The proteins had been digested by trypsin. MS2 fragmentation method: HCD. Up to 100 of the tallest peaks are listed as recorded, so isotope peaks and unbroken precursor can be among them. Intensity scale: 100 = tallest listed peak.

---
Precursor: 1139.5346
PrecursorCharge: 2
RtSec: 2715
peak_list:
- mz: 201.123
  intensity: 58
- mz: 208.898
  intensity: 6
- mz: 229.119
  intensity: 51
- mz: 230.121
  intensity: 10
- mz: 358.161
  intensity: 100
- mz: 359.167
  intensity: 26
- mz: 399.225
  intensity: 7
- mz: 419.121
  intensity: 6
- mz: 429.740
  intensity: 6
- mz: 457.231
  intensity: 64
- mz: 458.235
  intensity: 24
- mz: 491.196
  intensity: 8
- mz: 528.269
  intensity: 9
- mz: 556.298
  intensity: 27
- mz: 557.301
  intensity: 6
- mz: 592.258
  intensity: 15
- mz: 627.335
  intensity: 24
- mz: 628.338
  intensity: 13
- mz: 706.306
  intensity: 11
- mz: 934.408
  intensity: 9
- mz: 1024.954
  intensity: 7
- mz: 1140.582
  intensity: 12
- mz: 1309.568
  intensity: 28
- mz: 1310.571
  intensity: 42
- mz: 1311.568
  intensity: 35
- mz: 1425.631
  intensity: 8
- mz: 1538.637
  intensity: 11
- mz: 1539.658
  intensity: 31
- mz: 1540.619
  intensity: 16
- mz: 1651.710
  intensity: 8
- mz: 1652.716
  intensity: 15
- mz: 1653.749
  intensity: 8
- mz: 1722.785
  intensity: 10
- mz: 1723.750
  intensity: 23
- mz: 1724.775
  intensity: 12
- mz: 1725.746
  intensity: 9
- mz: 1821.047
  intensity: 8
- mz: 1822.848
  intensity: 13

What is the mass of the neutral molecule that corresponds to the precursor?
2277.055 Da, which is the difference m/z − 1.00728 multiplied by 2.

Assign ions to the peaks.
592.258 [y4] | 706.306 [y5 +N] | 934.408 [y7 +DL] | 1309.568 [y10 +PFM] | 1538.637 [y12 +ND] | 1651.710 [y13 +I] | 1722.785 [y14 +A] | 229.119 [b2 +DI] | 358.161 [b3 +E] | 457.231 [b4 +V] | 556.298 [b5 +V] | 627.335 [b6 +A] | 201.123 [a2] | 399.225 [internal-EVVA] | 491.196 [internal-DPFM] | 230.121 [b2 isotope] | 359.167 [b3 isotope] | 458.235 [b4 isotope] | 557.301 [b5 isotope] | 628.338 [b6 isotope] | 1310.571 [y10 isotope] | 1311.568 [y10 2nd isotope] | 1652.716 [y13 isotope]

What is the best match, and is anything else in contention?
DIEVVAINDPFMDLNHLC(cam)Y - near certain, 99%

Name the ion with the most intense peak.
The peak at m/z 358.161 is b3: the first 3 residues (DIE), charge 1+.

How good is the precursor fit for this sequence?
m/z calculated: 1139.5296. Resulting error: +4.4 ppm.

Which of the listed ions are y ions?
y4, y5, y7, y10, y12, y13 and y14.